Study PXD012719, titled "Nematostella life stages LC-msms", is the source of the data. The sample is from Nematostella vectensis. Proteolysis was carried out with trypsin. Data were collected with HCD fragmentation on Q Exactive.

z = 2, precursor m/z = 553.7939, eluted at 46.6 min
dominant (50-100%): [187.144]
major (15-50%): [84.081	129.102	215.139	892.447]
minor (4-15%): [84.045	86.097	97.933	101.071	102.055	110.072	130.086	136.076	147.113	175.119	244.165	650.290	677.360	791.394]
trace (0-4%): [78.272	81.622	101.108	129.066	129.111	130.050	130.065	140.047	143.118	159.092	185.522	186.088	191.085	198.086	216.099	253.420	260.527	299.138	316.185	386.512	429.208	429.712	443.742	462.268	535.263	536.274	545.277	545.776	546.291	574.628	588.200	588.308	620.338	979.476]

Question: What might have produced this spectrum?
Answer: TITNGGTTSVR (confidence 0.99)

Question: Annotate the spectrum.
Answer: 175.12 (y1), 462.27 (y4), 620.34 (y6), 677.36 (y7), 791.39 (y8), 892.45 (y9), 215.14 (b2), 316.19 (b3), 546.29 (y5-NH3), 187.14 (a2), 545.28 (precursor-NH3(2+)), 198.09 (int(TN-H2O)), 216.10 (int(TN)), 86.10 (immonium L/I), 545.78 (precursor-NH3(2+) isotope)

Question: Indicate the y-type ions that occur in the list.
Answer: y1, y4, y6, y7, y8 and y9.

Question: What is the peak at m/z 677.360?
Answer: m/z 677.360: y7, the last 7 residues (GGTTSVR), charge 1+.

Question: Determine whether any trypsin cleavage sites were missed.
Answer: No, none.

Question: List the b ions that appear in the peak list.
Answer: b2 and b3.